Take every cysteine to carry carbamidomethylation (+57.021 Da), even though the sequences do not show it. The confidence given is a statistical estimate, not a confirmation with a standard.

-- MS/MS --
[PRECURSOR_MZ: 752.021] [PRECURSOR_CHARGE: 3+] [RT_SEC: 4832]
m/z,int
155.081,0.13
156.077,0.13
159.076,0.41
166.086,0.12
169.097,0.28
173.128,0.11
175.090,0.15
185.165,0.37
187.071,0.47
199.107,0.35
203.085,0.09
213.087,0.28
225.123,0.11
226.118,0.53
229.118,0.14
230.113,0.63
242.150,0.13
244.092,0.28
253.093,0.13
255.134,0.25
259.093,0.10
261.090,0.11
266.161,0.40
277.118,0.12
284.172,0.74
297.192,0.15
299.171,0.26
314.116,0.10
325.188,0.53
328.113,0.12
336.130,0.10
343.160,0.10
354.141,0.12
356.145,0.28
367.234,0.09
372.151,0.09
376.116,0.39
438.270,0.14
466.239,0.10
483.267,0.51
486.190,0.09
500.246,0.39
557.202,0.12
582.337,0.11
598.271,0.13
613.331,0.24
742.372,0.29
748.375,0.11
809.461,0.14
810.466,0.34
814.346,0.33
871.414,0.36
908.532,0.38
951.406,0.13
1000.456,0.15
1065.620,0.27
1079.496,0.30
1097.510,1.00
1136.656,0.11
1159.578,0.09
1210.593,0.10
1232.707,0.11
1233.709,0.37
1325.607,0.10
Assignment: GELGLQAMEDLPEEEITDHK
Estimated confidence: confident
Mods: none | Chemical formula: C95H152N24O37S | Theoretical neutral mass: 2253.0471 Da | Share of listed intensity explained: 40% | Bond coverage: 9 of 19 | Taxon: Saccharomyces cerevisiae | Precursor neutral mass: 2253.041 Da
Marked peaks: 284.172 y2 | 500.246 y4 | 613.331 y5 | 742.372 y6 | 871.414 y7 | 1000.456 y8 | 1097.510 y9 | 1210.593 y10 | 187.071 b2 | 266.161 y2-H2O | 1079.496 y9-H2O | 159.076 a2 | 299.171 internal GLQ | 336.130 internal TDH-H2O | 354.141 internal TDH | 356.145 internal PEE | 376.116 internal MED | 598.271 internal PEEEI

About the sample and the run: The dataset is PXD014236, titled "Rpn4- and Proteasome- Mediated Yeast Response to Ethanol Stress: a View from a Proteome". The sample was obtained from Saccharomyces cerevisiae. Conditions of this sample: medium: YPD. Protease used: trypsin. The instrument used was Q Exactive HF.